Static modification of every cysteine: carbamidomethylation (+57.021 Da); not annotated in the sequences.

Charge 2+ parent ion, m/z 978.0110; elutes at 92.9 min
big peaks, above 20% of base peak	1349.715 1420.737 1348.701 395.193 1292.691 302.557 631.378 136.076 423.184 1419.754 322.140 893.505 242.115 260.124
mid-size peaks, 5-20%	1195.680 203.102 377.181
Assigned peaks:
y13: 1348.70
a4: 395.19
y6: 631.38
imm(Y): 136.08
b4: 423.18
y14: 1419.75
internal-TGY: 322.14
y8: 893.51
b3-H2O: 242.12
b3: 260.12
b2: 203.10
Proposed peptide: TTGYLAGPSDVYVSLGQVK [strong]
Modifications: none
Formula: C88H139N21O29
Bond coverage: 7 of 18
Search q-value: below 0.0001
Order not shown by the fragments: G7-V11, Y12-V13, S14-K19

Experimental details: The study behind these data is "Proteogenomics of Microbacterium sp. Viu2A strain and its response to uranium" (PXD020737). In terms of species, the sample is from Microbacterium sp. Recorded for this sample: strain: Viu2A. The proteins were cleaved with trypsin. Mass spectrometer: Q Exactive HF.